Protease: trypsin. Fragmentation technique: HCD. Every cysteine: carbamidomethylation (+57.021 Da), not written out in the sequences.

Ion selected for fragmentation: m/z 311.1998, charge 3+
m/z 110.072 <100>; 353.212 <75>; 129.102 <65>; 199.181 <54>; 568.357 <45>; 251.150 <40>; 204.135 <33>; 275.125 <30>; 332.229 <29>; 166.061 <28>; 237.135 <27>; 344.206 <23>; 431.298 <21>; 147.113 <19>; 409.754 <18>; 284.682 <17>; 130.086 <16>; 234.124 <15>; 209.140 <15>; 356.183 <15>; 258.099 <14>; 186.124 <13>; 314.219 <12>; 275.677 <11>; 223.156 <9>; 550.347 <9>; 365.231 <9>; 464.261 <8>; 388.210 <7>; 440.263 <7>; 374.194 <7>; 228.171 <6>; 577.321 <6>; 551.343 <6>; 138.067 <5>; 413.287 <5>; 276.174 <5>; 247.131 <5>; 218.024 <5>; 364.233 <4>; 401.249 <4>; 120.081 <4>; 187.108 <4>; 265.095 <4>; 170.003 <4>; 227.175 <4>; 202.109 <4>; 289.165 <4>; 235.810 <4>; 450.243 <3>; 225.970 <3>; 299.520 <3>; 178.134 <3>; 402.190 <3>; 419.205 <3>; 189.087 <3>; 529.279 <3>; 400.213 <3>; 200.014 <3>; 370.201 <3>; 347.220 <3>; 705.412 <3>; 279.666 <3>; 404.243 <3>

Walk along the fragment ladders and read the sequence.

Precursor at m/z 311.1998 and 3+, hence neutral mass 930.578 Da.

For the y series, read from the C-terminus and start from water plus a proton (19.018):
y1 147.113: +128.095 = K
y2 204.135: +57.022 = G
y3 332.229: +128.094 = K
y4 431.298: +99.069 = V
y5 568.357: +137.059 = H
y6 705.412: +137.055 = H
From the final y ion to the whole peptide (MH+): 226.17 = a mass that would fit L/I + L/I

Reading the b ions from the N-terminus, with a proton (1.007) as the start:
b2 227.175: +226.168 = a mass that would fit L/I + L/I
b3 364.233: +137.058 = H

What the steps support is {226.168}HHVKGK; they leave the rest open.

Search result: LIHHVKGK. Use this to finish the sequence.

LI weighs 226.168, for the gap of 226.168.
The whole peptide comes to 930.576 Da, against 930.578 measured.

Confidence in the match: 99%
Fragment ions: imm(H) = 110.072, y1-H2O = 129.102, y1-NH3 = 130.086, y1 = 147.113, y2-H2O = 186.124, y2-NH3 = 187.108, a2 = 199.181, y2 = 204.135, int HV-CO = 209.140, b2 = 227.175, int VK = 228.171, y6^3 = 235.810, int HV = 237.135, int HH-CO = 247.131, b4^2 = 251.150, int HH = 275.125, y5^2 = 284.682, y3-H2O = 314.219, y3 = 332.229, y6^2 = 353.212, b3 = 364.233, int HVK = 365.231, int HHV = 374.194, int IHH = 388.210, y7^2 = 409.754, y4-H2O = 413.287, y4 = 431.298, y5 = 568.357, y6 = 705.412